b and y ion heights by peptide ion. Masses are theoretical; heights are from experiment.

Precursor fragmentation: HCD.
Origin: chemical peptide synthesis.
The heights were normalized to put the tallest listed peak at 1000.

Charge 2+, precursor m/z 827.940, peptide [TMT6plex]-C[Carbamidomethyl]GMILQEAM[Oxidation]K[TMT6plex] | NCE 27
-----
> 376.28(714) <y1>
> 390.20(571) <b1>
> 447.22(143) <b2>
> 523.31(143) <y2>
> 578.26(714) <b3>
> 594.35(428) <y3>
> 691.35(1000) <b4>
> 723.39(286) <y4>
> 804.43(857) <b5>
> 851.45(428) <y5>
> 932.49(571) <b6>
> 964.53(428) <y6>
> 1061.53(571) <b7>
> 1132.57(143) <b8>
-----

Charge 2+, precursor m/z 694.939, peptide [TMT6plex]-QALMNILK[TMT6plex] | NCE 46
-----
> 358.23(1000) <b1>
> 376.28(550) <y1>
> 429.27(890) <b2>
> 489.36(340) <y2>
> 542.35(610) <b3>
> 602.44(120) <y3>
> 673.39(310) <b4>
> 716.49(90) <y4>
> 787.43(500) <b5>
> 847.53(70) <y5>
> 900.52(70) <b6>
> 960.61(30) <y6>
> 1013.60(20) <b7>
> 1031.65(30) <y7>
-----

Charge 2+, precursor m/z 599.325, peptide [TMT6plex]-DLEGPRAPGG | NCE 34
-----
> 230.11(670) <y3>
> 301.15(150) <y4>
> 345.20(1000) <b1>
> 449.25(790) <b6(2+)>
> 458.28(150) <b2>
> 484.77(270) <b7(2+)>
> 554.30(110) <y6>
> 561.81(60) <b9(2+)>
> 587.32(650) <b3>
> 611.33(730) <y7>
> 644.35(240) <b4>
> 740.37(130) <y8>
> 741.40(40) <b5>
> 853.45(820) <y9>
-----

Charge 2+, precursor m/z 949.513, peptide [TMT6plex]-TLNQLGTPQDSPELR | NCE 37
-----
> 175.12(300) <y1>
> 288.20(230) <y2>
> 331.22(330) <b1>
> 417.25(10) <y3>
> 444.30(170) <b2>
> 514.30(140) <y4>
> 558.34(240) <b3>
> 601.33(1000) <y5>
> 686.40(330) <b4>
> 716.36(40) <y6>
> 799.49(170) <b5>
> 844.42(10) <y7>
> 856.51(160) <b6>
> 941.47(260) <y8>
> 957.56(210) <b7>
> 1042.52(40) <y9>
> 1099.54(180) <y10>
> 1182.67(20) <b9>
> 1212.62(90) <y11>
> 1297.69(80) <b10>
> 1340.68(40) <y12>
> 1384.73(10) <b11>
> 1454.72(60) <y13>
> 1567.81(40) <y14>
-----

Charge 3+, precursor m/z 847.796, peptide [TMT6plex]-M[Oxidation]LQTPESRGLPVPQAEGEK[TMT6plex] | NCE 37
-----
> 376.28(180) <y1>
> 377.21(50) <b1>
> 490.29(20) <b2>
> 494.27(90) <y7(2+)>
> 505.32(30) <y2>
> 562.34(130) <y3>
> 592.33(10) <y9(2+)>
> 618.35(20) <b3>
> 623.33(10) <b9(2+)>
> 691.38(60) <y4>
> 719.40(30) <b4>
> 728.40(10) <b11(2+)>
> 755.43(10) <y12(2+)>
> 762.42(100) <y5>
> 777.93(10) <b12(2+)>
> 798.95(130) <y13(2+)>
> 816.45(40) <b5>
> 826.46(1000) <b13(2+)>
> 890.48(40) <y6>
> 912.00(110) <y15(2+)>
> 945.49(20) <b6>
> 962.52(60) <y16(2+)>
> 987.53(280) <y7>
> 990.52(30) <b16(2+)>
> 1026.55(50) <y17(2+)>
> 1083.09(70) <y18(2+)>
> 1086.60(10) <y8>
> 1183.65(60) <y9>
> 1353.76(10) <y11>
-----